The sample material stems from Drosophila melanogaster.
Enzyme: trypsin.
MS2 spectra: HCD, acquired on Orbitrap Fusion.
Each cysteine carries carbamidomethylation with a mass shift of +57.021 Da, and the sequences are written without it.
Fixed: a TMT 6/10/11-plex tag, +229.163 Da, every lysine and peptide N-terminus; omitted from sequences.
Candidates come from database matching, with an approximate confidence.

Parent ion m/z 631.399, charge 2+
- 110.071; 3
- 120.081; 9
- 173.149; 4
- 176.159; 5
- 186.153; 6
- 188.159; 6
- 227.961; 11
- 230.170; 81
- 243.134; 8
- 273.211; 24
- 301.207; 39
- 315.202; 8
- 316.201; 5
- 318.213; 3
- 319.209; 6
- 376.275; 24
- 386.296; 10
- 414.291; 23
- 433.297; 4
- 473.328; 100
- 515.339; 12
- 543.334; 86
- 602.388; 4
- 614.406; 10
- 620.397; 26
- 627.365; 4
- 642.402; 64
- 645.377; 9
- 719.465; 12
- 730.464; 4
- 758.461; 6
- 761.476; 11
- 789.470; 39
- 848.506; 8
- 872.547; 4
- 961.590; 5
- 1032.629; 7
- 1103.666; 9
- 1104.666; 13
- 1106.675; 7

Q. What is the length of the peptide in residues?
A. Residues: 7.

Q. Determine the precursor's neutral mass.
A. 1260.783 Da, which is the difference m/z − 1.00728 multiplied by 2.

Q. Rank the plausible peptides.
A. ALEVFPK (very high, 99%)

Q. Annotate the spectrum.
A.
imm F: 120.08
whole tag: 230.17
int. LE: 243.13
a1: 273.21
b1: 301.21
y1: 376.28
a2: 386.30
b2: 414.29
y2: 473.33
a3: 515.34
b3: 543.33
y3-H2O: 602.39
a4: 614.41
y3: 620.40
b4: 642.40
y4: 719.47
a5: 761.48
b5: 789.47
y5: 848.51
y6: 961.59

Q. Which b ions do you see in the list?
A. b1, b2, b3, b4 and b5.